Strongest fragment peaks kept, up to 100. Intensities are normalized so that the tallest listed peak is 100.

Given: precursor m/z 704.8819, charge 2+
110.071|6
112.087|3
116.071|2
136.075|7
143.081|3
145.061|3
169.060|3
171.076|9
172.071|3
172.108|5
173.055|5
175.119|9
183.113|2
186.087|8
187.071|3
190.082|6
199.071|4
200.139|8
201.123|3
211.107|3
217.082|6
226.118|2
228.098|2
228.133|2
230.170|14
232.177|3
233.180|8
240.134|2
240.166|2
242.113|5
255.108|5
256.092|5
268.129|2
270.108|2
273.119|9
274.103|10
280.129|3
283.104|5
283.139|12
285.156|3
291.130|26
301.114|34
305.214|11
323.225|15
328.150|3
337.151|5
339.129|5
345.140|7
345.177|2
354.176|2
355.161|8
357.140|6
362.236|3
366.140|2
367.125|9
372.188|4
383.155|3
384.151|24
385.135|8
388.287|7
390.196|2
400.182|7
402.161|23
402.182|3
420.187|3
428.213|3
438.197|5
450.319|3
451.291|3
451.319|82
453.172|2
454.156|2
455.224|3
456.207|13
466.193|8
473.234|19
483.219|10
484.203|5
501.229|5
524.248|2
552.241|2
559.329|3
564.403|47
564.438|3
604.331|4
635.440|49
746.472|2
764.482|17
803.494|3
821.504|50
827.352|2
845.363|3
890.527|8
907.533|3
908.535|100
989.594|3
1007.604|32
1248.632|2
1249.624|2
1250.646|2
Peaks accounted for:
y1	451.319
y2	564.403
y3	635.440
y4	764.482
y5	821.504
y6	908.535
y7	1007.604
b2	217.082
b3	274.103
b4	402.161
b5	501.229
b9	845.363
y4-18	746.472
y5-18	803.494
y6-18	890.527
y7-18	989.594
y8-18(2+)	559.329
b2-18	199.071
b3-18	256.092
b4-18	384.151
b4-17	385.135
b5-18	483.219
b5-17	484.203
b9-18	827.352
a5	473.234
internal SG	145.061
internal GE-18	169.060
internal DG	173.055
internal GQ	186.087
internal GE	187.071
internal QV-28	200.139
internal QV	228.133
internal GQV	285.156
internal DGQ	301.114
internal SGEA	345.140
internal GQVS	372.188
internal DGQV	400.182
tag ion	305.214
Assignment: TDGQVSGEAIK[TMTpro]
Conf.: 0.99
Other contenders: none in contention
Theoretical neutral mass: 1407.7530 Da; Mass error: -2.7 ppm; From protein: Versican core protein (VCAN, P13611); Protein positions: 2936-2946; Protein's organism: Homo sapiens; Order taken from the database: T1-D2

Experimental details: Sample source (organism): Homo sapiens. The digest was prepared with trypsin. The peptide ions were fragmented by HCD; the mass spectrometer was Orbitrap Exploris 480.